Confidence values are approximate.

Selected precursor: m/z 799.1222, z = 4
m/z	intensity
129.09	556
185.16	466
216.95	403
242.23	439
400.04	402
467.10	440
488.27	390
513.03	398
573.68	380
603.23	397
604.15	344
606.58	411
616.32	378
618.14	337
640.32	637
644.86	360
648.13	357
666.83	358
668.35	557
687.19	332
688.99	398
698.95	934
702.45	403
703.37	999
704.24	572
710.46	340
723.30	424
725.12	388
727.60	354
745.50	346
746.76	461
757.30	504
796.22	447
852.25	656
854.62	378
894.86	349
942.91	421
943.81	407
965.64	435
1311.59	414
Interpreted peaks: 703.37: y6; 702.45: y12(2+); 852.25: y15(2+); 242.23: b2; 757.30: b6; 854.62: b7; 129.09: y1-H2O; 648.13: b11-H3PO4(2+); 606.58: b10(2+) or y5; 704.24: y6 isotope
Peptide call: IQKEEEPENNT[Phospho]VIEGVKEESQPDENTK [80%]; alternatively IQKEEEPENNTVIEGVKEES[Phospho]QPDENTK [10%]
The doubt is over which residue is modified.
Source protein: SWI/SNF complex subunit SWI3 (SWI3, P32591)
Location: 166-192
Organism: Saccharomyces cerevisiae
Precursor neutral mass: 3192.460 Da

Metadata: Material from Saccharomyces cerevisiae was analysed. The digest was prepared with trypsin. Data acquired on Orbitrap Fusion Lumos. Fragment tolerance: 0.5 m/z.